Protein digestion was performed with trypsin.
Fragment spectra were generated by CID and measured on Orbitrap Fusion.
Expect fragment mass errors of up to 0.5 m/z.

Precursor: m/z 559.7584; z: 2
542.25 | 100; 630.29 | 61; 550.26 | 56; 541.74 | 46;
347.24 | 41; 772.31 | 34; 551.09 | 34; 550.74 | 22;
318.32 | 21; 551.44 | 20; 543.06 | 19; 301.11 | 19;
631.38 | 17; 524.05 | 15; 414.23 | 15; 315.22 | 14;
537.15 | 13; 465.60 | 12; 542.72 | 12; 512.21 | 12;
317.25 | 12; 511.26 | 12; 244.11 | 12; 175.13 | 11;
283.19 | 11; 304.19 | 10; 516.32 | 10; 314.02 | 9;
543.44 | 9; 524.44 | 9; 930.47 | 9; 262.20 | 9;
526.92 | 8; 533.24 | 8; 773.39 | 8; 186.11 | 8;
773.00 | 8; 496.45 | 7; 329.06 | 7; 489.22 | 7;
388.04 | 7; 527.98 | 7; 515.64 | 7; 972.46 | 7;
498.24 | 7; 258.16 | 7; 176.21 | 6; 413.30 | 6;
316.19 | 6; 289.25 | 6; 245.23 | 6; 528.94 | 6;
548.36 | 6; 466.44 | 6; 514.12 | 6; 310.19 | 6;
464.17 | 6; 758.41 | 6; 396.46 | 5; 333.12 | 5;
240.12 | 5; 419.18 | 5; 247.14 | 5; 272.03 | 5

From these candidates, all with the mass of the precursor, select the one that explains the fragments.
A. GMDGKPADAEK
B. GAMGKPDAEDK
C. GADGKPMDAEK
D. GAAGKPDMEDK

The answer is GMDGKPADAEK, option A.

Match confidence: confident
Peak labels:
347.24	y_3
533.24	y_5
630.29	y_6
758.41	y_7
930.47	y_9
304.19	b_3
489.22	b_5
772.31	b_8
972.46	b_10
333.12	a_4
550.26	precursor-H2O++
631.38	y_6 isotope